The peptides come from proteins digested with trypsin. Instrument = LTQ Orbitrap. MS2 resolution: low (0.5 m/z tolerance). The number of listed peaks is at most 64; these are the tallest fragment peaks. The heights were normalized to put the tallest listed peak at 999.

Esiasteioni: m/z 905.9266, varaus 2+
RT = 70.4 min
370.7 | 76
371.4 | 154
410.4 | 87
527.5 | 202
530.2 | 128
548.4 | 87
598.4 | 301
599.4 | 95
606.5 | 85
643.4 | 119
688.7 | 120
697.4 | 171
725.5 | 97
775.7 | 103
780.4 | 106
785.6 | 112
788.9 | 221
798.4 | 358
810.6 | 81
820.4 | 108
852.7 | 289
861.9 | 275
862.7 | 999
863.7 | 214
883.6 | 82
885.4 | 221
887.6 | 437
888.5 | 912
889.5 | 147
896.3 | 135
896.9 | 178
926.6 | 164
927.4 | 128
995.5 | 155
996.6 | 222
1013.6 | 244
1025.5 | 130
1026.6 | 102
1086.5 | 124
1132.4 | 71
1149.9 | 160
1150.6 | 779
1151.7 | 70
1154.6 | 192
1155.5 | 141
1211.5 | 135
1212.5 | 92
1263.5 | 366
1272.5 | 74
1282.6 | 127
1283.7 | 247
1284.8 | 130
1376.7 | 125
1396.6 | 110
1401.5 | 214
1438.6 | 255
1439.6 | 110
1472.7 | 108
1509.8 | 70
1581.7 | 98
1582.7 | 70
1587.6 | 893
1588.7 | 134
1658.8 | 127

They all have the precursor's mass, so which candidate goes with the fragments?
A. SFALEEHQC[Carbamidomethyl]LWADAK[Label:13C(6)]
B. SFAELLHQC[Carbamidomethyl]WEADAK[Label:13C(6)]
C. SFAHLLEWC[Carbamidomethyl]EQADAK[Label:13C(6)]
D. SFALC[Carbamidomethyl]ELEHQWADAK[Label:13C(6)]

Answer: B, SFAELLHQC[Carbamidomethyl]WEADAK[Label:13C(6)]. In terms of matched b and y ions, the counts are 9 for A, 19 for B, 9 for C and 8 for D.

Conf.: 99%
Fragment ions: 410.4 (y(4)), 725.5 (y(6)), 885.4 (y(7)), 1013.6 (y(8)), 1150.6 (y(9)), 1263.5 (y(10)), 1376.7 (y(11)), 688.7 (y(11)²⁺), 788.9 (y(13)²⁺), 862.7 (y(14)²⁺), 548.4 (b(5)), 798.4 (b(7)), 926.6 (b(8)), 1086.5 (b(9)), 1272.5 (b(10)), 1401.5 (b(11)), 1472.7 (b(12)), 1587.6 (b(13)), 1658.8 (b(14)), 995.5 (y(8)-H2O), 1132.4 (y(9)-H2O), 530.2 (b(5)-H2O), 643.4 (b(6)-H2O), 780.4 (b(7)-H2O), 896.9 (p-H2O²⁺), 1151.7 (y(9)+i), 1588.7 (b(13)+i)